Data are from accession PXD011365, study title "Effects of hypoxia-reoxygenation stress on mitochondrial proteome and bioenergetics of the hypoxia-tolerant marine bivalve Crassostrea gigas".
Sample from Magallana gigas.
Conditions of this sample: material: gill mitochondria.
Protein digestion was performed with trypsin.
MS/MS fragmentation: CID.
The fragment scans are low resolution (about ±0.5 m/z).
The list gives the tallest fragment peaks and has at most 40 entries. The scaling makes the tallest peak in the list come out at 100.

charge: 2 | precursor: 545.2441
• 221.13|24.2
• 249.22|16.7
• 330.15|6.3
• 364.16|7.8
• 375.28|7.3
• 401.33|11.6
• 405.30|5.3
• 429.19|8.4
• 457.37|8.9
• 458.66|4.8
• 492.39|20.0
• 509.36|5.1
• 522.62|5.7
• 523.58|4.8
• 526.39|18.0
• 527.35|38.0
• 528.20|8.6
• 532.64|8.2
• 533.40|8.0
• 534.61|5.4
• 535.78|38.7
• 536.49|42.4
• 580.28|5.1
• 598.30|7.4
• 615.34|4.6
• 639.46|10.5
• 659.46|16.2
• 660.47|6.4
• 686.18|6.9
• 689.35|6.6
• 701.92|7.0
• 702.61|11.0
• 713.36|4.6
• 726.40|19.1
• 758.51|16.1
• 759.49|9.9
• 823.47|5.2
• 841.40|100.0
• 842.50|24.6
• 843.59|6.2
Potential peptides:
- TFDSFSTER (99%)
Modifications: none
Calculated monoisotopic mass: 1088.4775 Da
Explained intensity: 50%
Bonds covered: 5 of 8
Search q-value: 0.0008
Measured neutral mass: 1088.474 Da
Order not fixed by the main ion series: T1-F2, T7-R9
Peak labels: 841.40: y7; 536.49: precursor-H2O++; 842.50: y7 13C; 221.13: a2; 492.39: y4; 726.40: y6; 249.22: b2; 639.46: y5; 364.16: b3; 598.30: b5; 405.30: y3; 823.47: y7-H2O; 580.28: b5-H2O